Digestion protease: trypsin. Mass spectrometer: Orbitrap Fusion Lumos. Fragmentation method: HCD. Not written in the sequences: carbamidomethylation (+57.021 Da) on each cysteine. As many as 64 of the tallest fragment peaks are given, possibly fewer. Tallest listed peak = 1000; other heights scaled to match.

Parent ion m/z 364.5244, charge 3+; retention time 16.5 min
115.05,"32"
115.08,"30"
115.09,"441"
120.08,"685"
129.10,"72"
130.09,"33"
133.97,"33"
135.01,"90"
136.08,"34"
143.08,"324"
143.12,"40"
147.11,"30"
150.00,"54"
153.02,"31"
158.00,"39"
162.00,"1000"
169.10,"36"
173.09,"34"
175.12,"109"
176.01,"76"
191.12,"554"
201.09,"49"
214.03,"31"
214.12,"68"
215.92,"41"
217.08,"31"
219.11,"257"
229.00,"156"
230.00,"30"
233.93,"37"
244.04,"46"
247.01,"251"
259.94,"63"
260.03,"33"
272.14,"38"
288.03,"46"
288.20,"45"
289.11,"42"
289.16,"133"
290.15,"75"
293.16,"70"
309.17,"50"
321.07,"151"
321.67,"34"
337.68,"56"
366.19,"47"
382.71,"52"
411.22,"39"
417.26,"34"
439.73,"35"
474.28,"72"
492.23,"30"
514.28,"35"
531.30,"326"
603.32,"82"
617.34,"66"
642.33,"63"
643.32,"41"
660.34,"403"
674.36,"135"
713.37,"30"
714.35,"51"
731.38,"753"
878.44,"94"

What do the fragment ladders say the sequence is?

The 3+ precursor at m/z 364.5244 corresponds to a neutral mass of 1090.551 Da.

y series, reading in from the C-terminus, initial value water plus a proton (19.018):
y1 175.12: +156.10 = R
y2 289.16: +114.04 = N
y 531.30: +242.14 = perhaps E + L/I, or K + N (order unknown)
y 660.34: +129.04 = E
y 731.38: +71.04 = A
y 878.44: +147.06 = F
Step from the last y ion to MH+: 213.12 = perhaps G + R, or N + V (order unknown)

b ions in order from the N-terminus, measured from a proton (1.007):
b2 143.08: +142.07 = a gap consistent with A + A
b3 214.12: +71.04 = A

These steps get as far as {142.07}AFAE{242.14}NR, leaving the gaps open.

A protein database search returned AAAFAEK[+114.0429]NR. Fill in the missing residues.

AA weighs 142.074, for the gap of 142.07.
K[+114.0429] weighs 242.138, for the gap of 242.14.
Whole peptide: calculated 1090.552 Da, measured 1090.551.

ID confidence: confident
Labelled peaks: 115.09 = a2, 120.08 = immonium F, 143.08 = b2, 173.09 = internal AE-CO, 175.12 = y1, 191.12 = internal AF-CO, 201.09 = internal AE, 214.12 = b3, 219.11 = internal AF, 272.14 = y2-NH3, 289.16 = y2, 290.15 = internal AAF, 321.67 = y4-H2O^2+, 366.19 = y5^2+, 439.73 = y6^2+, 514.28 = y3-NH3, 531.30 = y3, 642.33 = y4-H2O, 643.32 = y4-NH3, 660.34 = y4, 713.37 = y5-H2O, 714.35 = y5-NH3, 731.38 = y5, 878.44 = y6